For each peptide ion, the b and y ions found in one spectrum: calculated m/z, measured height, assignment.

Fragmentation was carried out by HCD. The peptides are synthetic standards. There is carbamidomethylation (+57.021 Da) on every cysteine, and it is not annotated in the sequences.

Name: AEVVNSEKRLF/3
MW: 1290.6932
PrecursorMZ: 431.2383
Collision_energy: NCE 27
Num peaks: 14
166.086 1 y1
201.087 25 b2
300.155 1 b3
390.224 4 y6^2
435.271 3 y3
447.246 28 y7^2
496.780 43 y8^2
546.314 100 y9^2
563.366 7 y4
610.835 28 y10^2
692.409 4 y5
779.441 11 y6
893.484 26 y7
992.552 5 y8

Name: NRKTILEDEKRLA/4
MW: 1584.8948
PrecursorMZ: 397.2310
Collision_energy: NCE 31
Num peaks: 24
203.139 10 y2
244.171 10 y4^2
250.651 20 b4^2
271.151 25 b2
307.193 12 b5^2
308.692 70 y5^2
359.240 65 y3
366.206 30 y6^2
399.246 80 b3
428.256 5 b7^2
430.727 38 y7^2
485.769 40 b8^2
487.269 100 y8^2
487.335 52 y4
491.291 8 y12^3
500.294 25 b4
543.811 27 y9^2
594.335 8 y10^2
613.378 27 b5
616.378 27 y5
726.462 5 b6
731.405 55 y6
860.447 60 y7
973.531 22 y8

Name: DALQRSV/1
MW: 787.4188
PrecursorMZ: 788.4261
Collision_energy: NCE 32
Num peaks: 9
187.071 6 b2
205.118 4 y2
300.155 12 b3
361.219 4 y3
428.214 6 b4
489.278 3 y4
584.315 18 b5
671.347 7 b6
673.399 100 y6

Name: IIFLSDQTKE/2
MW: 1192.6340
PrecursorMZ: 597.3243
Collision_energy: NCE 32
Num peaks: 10
148.060 5 y1
227.175 43 b2
276.155 8 y2
374.244 14 b3
377.203 8 y3
620.289 21 y5
707.321 42 y6
820.405 33 y7
967.473 100 y8
1080.557 10 y9

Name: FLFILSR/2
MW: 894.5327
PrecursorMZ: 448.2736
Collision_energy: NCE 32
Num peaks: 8
175.119 8 y1
261.160 26 b2
262.151 5 y2
375.235 19 y3
408.228 3 b3
488.319 25 y4
635.388 100 y5
748.472 10 y6

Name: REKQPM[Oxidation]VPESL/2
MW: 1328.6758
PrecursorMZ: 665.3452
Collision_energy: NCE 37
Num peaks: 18
132.102 18 y1
219.134 31 y2
286.151 7 b2
320.182 10 b5^2
393.700 35 b6^2
414.246 18 b3
443.234 33 b7^2
445.229 100 y4
491.761 8 b8^2
542.305 57 b4
544.298 10 y5
556.282 10 b9^2
599.798 4 b10^2
639.357 12 b5
786.393 30 b6
788.386 6 y7
885.461 62 b7
1111.556 8 b9

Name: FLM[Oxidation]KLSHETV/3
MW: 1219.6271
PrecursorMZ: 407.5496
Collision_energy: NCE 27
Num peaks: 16
110.071 7 immonium H
118.086 100 y1
219.134 37 y2
261.160 38 b2
348.177 4 y3
408.195 20 b3
437.236 23 b7^2
480.745 57 y8^2
501.758 38 b8^2
537.287 64 y9^2
552.281 28 b9^2
572.267 17 y5
649.374 3 b5
685.352 17 y6
813.446 27 y7
873.465 4 b7

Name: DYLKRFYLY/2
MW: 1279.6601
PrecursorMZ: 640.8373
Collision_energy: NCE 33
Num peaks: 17
182.081 52 y1
279.098 79 b2
295.165 41 y2
392.182 6 b3
412.227 6 b6^2
445.250 8 y6^2
493.758 14 b7^2
501.792 38 y7^2
550.300 32 b8^2
583.324 38 y8^2
676.378 15 b5
761.398 44 y5
823.446 18 b6
889.493 100 y6
986.509 53 b7
1002.577 68 y7
1099.594 15 b8

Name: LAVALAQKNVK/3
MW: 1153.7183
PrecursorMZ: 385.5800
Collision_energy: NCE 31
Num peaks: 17
147.113 55 y1
185.128 73 b2
246.181 11 y2
284.197 16 b3
308.692 3 y5^2
344.211 30 y6^2
355.234 9 b4
360.224 22 y3
400.753 56 y7^2
436.272 88 y8^2
485.806 43 y9^2
488.319 27 y4
521.324 25 y10^2
616.378 28 y5
687.415 100 y6
800.499 41 y7
871.536 58 y8

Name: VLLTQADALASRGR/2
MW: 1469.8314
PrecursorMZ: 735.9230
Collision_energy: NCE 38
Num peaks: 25
175.119 21 y1
213.160 100 b2
232.140 13 y2
326.244 16 b3
365.720 79 y7^2
388.242 2 y3
423.233 5 y8^2
427.292 8 b4
458.752 5 y9^2
475.274 4 y4
522.781 9 y10^2
546.311 10 y5
555.350 3 b5
573.305 26 y11^2
629.847 27 y12^2
659.395 7 y6
686.389 16 y13^2
730.432 43 y7
741.414 3 b7
812.451 2 b8
845.459 12 y8
916.496 15 y9
1044.554 10 y10
1145.602 13 y11
1258.686 4 y12

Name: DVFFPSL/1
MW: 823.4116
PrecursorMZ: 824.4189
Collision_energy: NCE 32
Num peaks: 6
215.103 50 b2
219.134 14 y2
316.187 100 y3
362.171 51 b3
463.255 17 y4
509.239 2 b4

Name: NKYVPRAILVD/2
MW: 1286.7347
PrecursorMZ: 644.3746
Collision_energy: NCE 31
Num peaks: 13
233.113 15 y2
243.145 33 b2
406.208 29 b3
471.780 14 b8^2
505.277 21 b4
528.322 32 b9^2
577.856 26 b10^2
587.353 8 y10^2
783.472 59 y7
882.541 44 y8
942.552 7 b8
1045.604 100 y9
1055.636 25 b9

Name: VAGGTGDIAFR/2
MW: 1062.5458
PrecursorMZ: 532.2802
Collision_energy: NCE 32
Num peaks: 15
171.113 24 b2
175.119 23 y1
228.134 4 b3
285.156 2 b4
322.187 4 y2
390.206 2 y7^2
393.224 10 y3
418.717 2 y8^2
506.309 22 y4
621.336 7 y5
678.357 19 y6
779.405 12 y7
836.426 15 y8
893.448 100 y9
964.485 40 y10